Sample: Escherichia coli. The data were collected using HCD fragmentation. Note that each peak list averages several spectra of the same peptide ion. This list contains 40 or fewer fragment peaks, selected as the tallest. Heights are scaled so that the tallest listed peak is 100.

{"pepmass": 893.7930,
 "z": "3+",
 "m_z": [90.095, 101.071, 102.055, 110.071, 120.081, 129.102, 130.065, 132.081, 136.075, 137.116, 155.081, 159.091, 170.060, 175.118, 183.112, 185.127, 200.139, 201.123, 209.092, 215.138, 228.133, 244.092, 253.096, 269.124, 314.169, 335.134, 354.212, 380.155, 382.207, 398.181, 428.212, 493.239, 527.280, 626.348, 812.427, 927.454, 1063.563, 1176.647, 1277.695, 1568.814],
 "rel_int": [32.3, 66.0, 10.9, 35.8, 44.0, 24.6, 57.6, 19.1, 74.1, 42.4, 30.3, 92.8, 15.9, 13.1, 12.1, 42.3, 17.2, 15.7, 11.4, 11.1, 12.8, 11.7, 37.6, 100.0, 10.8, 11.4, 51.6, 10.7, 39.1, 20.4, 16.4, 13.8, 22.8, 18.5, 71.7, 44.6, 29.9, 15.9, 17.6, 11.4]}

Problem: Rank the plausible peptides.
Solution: WTQPGNIVTNGAYTLK[+8.0142]DWVVNER[+10.0083]
How sure: high, 99%

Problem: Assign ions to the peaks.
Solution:
101.071	immonium Q
102.055	immonium E
136.075	immonium Y
159.091	immonium W
185.127	y1
269.124	PGN internal
314.169	y2
382.207	PGNI internal
398.181	b3-18
428.212	y3
527.280	y4
626.348	y5
812.427	y6
927.454	y7
1063.563	y8
1176.647	y9
1277.695	y10
1568.814	y13

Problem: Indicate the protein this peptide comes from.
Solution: Periplasmic oligopeptide-binding protein OppA (oppA, P23843), residues 205 to 227.

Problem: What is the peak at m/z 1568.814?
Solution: What appears at m/z 1568.814 is y13, namely the last 13 residues (GAYTLKDWVVNER), charge 1+.